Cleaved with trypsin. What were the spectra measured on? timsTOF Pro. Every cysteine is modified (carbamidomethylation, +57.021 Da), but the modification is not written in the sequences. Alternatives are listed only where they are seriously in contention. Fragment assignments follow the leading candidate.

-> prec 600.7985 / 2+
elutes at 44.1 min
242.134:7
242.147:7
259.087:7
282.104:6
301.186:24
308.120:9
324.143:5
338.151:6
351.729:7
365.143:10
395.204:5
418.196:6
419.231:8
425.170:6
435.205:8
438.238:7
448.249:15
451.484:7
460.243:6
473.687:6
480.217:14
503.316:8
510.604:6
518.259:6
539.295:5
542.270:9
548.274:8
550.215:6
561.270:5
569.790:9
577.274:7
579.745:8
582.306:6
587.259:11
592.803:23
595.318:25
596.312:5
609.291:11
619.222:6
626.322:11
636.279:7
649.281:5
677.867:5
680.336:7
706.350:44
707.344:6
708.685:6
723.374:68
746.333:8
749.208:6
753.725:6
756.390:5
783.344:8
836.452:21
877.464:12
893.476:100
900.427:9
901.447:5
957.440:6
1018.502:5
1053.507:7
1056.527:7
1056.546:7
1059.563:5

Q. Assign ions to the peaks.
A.
m/z 301.186: y3
m/z 448.249: y4
m/z 595.318: y5
m/z 723.374: y6
m/z 836.452: y7
m/z 893.476: y8
m/z 1056.546: y9
m/z 308.120: b3
m/z 365.143: b4
m/z 900.427: b8
m/z 957.440: b9
m/z 706.350: y6-NH3
m/z 242.147: internal-IQ
m/z 480.217: internal-QFFG

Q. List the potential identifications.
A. SGYGIQFFGPK [0.99]

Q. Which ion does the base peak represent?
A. Peak m/z 893.476 -> y8: the last 8 residues (GIQFFGPK), charge 1+.

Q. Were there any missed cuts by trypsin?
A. The peptide contains none.